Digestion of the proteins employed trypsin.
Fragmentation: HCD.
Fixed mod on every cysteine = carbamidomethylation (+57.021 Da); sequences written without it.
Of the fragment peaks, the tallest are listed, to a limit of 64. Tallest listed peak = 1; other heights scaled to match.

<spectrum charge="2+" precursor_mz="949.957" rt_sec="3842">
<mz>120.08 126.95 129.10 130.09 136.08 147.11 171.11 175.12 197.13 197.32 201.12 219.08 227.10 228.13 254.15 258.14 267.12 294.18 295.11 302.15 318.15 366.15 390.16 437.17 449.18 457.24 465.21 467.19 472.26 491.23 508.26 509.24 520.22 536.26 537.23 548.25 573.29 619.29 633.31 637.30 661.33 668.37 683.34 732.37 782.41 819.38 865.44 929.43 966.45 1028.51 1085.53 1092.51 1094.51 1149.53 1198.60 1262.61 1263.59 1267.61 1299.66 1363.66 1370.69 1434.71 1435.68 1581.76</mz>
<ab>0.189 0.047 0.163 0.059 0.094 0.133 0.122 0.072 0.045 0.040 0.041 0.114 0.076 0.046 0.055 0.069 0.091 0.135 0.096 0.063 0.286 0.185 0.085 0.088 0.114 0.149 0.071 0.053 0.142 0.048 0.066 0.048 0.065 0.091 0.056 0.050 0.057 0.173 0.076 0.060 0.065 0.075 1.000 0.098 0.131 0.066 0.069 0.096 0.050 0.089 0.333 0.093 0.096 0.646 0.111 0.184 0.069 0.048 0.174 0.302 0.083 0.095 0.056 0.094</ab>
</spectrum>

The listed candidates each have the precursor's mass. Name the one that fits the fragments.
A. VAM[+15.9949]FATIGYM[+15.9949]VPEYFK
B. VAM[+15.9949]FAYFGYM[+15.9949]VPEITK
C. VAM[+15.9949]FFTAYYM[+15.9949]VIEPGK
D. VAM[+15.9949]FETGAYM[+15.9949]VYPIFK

The peptide is VAM[+15.9949]FATIGYM[+15.9949]VPEYFK (A). A count of matched b and y ions gives 17 for A, 8 for B, 6 for C and 7 for D.

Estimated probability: 99%
Annotated peaks: immonium F (120.08), y1-H2O (129.10), y1-NH3 (130.09), immonium Y (136.08), y1 (147.11), b2 (171.11), int. VP (197.13), int. AM[+15.9949] (219.08), int. PE (227.10), b3-CH4SO (254.15), int. M[+15.9949]F-CO (267.12), y2 (294.18), int. M[+15.9949]F (295.11), b3 (318.15), int. AM[+15.9949]F (366.15), int. PEY (390.16), y3 (457.24), b4 (465.21), int. M[+15.9949]FAT (467.19), b5-CH4SO (472.26), a5 (508.26), b5 (536.26), int. PEYF (537.23), b6-H2O (619.29), b6 (637.30), y5 (683.34), b7-H2O (732.37), y6 (782.41), y7 (929.43), y8-CH4SO (1028.51), y9-CH4SO (1085.53), y8 (1092.51), y9 (1149.53), y10-CH4SO (1198.60), y10 (1262.61), y11-CH4SO (1299.66), y11 (1363.66), y12-CH4SO (1370.69), y12 (1434.71), y13 (1581.76)